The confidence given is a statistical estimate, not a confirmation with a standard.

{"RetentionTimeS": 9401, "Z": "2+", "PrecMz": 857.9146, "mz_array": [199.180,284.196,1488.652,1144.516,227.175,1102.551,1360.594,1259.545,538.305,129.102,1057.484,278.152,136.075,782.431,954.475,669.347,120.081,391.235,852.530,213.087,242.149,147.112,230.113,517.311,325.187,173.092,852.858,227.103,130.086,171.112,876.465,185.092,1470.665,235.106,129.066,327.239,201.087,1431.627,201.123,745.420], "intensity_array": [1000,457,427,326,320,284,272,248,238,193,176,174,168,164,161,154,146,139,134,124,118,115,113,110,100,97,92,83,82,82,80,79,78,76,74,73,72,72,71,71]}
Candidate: IIGATDSCGDLMFLMK - almost certain
Calculated monoisotopic mass: 1713.8140 Da
Intensity explained: 76%
Cleavages seen: 13 of 15
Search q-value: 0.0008
Precursor neutral mass: 1713.815 Da
Fragment assignments: a2 (199.180); b3 (284.196); y14 (1488.652); y10 (1144.516); b2 (227.175); y12 (1360.594); y11 (1259.545); y4 (538.305); y1-H2O (129.102); y9 (1057.484); y2 (278.152); y6 (782.431); y8 (954.475); y5 (669.347); immonium F (120.081); y3 (391.235); internal IGA (242.149); y1 (147.112); internal GAT (230.113); internal AT (173.092); y1-NH3 (130.086); internal IG (171.112); internal GA (129.066); y13 (1431.627)

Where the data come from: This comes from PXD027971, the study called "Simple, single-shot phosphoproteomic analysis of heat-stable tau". The study covers Macaca mulatta and Rattus norvegicus. The sample: material: dorsolateral prefrontal cortex; time: 25.3 years of age; age group: aged; extract: heat-stable fraction, total lysate (unenriched). Enzyme used for proteolysis: trypsin. The experiment used Q Exactive as its mass spectrometer.